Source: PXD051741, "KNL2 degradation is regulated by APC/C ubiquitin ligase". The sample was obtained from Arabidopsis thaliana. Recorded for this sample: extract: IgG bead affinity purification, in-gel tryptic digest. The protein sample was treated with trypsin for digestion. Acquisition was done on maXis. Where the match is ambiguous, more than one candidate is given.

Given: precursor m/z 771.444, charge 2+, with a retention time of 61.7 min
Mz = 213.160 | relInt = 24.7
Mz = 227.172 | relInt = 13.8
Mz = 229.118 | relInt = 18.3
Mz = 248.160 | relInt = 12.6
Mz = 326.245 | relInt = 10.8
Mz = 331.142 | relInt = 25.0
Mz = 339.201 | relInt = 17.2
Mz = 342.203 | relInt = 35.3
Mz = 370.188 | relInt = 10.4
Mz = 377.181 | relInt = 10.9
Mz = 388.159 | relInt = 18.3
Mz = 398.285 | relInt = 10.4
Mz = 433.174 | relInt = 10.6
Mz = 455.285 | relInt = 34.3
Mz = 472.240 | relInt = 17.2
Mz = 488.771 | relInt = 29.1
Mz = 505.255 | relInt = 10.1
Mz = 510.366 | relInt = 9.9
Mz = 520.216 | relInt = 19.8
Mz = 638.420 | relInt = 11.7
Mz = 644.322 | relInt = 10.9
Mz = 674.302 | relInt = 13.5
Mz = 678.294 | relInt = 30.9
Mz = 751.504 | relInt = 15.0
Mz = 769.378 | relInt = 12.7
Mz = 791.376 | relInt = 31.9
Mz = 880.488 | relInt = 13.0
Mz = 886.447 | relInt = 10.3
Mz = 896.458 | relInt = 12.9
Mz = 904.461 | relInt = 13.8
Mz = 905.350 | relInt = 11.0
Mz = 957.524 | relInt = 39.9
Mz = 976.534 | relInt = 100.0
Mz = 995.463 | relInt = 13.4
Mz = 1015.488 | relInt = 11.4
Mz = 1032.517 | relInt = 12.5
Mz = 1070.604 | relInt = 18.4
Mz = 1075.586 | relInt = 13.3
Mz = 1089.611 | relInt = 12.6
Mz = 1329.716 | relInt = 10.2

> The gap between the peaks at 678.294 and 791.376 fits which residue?
The residue matching the gap of 113.082 is leucine or isoleucine (L/I), residue mass 113.084.

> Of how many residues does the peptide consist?
14 residues in total.

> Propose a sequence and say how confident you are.
IVLALQILGEEDTK (99%)

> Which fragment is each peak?
213.160 b2, 248.160 y2, 326.245 b3, 510.366 b5, 638.420 b6, 678.294 y6, 751.504 b7, 791.376 y7, 886.447 y8-18, 904.461 y8, 1015.488 y9-17, 1032.517 y9, 1329.716 y12

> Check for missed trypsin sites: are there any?
None.

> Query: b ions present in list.
b2, b3, b5, b6 and b7.

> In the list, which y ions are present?
y2, y6, y7, y8, y9 and y12.

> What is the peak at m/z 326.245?
m/z 326.245 is labelled b3, which refers to the first 3 residues (IVL), charge 1+.